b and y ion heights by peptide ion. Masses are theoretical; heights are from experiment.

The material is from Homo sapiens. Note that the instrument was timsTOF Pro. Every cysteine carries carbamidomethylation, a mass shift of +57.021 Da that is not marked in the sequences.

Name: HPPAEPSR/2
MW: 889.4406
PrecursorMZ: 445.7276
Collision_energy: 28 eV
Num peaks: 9
235.119 47 b2
359.204 44 y3
403.209 32 b4
488.246 31 y4
559.283 33 y5
629.304 22 b6
656.336 100 y6
716.336 38 b7
753.389 41 y7

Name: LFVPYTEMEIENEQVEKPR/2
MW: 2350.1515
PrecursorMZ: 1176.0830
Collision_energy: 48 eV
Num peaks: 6
261.160 100 b2
400.267 93 y3
885.479 69 y7
981.475 100 b8
1128.564 38 y9
1501.732 34 y12

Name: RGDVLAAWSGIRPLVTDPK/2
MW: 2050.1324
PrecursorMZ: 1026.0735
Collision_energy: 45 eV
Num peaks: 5
329.157 30 b3
359.193 59 y3
683.383 65 b7
769.445 27 y7
1038.631 100 y9

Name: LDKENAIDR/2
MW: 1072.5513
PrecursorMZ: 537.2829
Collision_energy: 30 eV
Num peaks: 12
357.213 56 b3
403.230 49 y3
474.267 47 y4
486.256 76 b4
588.310 100 y5
600.299 40 b5
671.336 25 b6
717.353 87 y6
784.420 54 b7
845.448 78 y7
899.447 85 b8
960.474 29 y8

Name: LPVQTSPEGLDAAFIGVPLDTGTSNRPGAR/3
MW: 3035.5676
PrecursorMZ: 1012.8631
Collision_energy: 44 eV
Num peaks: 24
211.144 75 b2
310.213 61 b3
400.230 52 y4
438.271 100 b4
508.765 97 y10++
539.319 37 b5
626.351 43 b6
670.374 20 y6
671.347 53 y13++
805.934 21 y16++
852.446 59 b8
950.505 68 y19++
1008.019 43 y20++
1016.523 11 y10
1064.561 11 y21++
1093.072 10 y22++
1157.593 29 y23++
1206.119 73 y24++
1249.635 29 y25++
1300.159 40 y26++
1364.188 59 y27++
1367.706 10 b27++
1413.723 41 y28++
1497.777 24 y15